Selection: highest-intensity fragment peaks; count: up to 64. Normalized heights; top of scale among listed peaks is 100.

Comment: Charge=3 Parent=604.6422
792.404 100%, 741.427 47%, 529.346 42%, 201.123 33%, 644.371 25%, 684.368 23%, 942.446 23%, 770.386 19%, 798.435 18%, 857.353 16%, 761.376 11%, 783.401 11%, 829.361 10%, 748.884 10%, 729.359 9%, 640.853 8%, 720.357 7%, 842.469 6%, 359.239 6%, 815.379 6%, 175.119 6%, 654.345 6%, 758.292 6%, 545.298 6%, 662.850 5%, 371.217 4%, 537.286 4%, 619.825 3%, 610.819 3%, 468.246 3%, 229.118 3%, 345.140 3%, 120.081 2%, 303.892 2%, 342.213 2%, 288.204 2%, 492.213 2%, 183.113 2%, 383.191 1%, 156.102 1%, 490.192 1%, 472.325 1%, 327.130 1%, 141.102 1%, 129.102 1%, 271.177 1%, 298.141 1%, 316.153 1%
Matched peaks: no ion series assigned
Assignment: no peptide assigned
Measured neutral mass: 1810.905 Da

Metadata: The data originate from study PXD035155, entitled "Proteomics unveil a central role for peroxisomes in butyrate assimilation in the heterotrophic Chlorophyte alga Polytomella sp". Sample origin: Polytomella sp. SAG 198.80. The sample: strain: SAG 198.80; material: cells; medium: HAP medium with acetate (1 gC/L); time: exponential growth phase. Enzyme used for proteolysis: trypsin. The instrument was Q Exactive HF.